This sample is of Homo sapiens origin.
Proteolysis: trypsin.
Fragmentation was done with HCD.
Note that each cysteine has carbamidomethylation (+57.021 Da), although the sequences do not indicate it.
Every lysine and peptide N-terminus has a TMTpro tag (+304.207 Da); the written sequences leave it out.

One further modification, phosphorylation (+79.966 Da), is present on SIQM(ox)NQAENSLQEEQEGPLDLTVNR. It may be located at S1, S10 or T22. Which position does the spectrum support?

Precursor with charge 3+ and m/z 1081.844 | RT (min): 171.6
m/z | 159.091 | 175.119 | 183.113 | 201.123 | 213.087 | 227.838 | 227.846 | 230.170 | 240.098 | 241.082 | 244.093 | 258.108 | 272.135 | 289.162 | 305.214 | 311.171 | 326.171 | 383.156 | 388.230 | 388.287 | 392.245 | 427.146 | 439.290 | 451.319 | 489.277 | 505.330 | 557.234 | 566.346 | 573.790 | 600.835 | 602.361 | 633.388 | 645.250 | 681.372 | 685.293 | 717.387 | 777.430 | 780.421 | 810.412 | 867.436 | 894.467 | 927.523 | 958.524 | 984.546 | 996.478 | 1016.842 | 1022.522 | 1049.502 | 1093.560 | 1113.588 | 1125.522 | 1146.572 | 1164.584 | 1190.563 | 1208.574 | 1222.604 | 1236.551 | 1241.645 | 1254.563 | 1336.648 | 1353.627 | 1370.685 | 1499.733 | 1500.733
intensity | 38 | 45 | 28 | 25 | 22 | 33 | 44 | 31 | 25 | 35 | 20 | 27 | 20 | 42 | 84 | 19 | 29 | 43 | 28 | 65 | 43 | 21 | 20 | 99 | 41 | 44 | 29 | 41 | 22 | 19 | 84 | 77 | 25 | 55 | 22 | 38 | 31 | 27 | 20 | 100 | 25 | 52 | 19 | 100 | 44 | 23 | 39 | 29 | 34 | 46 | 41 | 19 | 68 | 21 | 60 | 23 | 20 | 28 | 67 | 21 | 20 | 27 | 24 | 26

The site is S10: SIQM(ox)NQAENS(ph)LQEEQEGPLDLTVNR. b1 at 392.245, b2 at 505.330 and b3 at 633.388 will fit S10 but will not fit S1. y5 at 602.361, y8 at 927.523 and y9 at 984.546: consistent with S10, not with T22.

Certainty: 0.99
Annotation:
mz,ion
175.12,y1
289.16,y2
388.23,y3
489.28,y4
602.36,y5
717.39,y6
927.52,y8
984.55,y9
1113.59,y10
1241.65,y11
1370.69,y12
1499.73,y13
392.25,b1
505.33,b2
633.39,b3
780.42,b4
894.47,b5
1022.52,b6
1093.56,b7
1222.60,b8
1336.65,b9
272.14,y2-NH3
958.52,b6-CH4SO
326.17,PLD internal
305.21,tag ion
1500.73,y13+i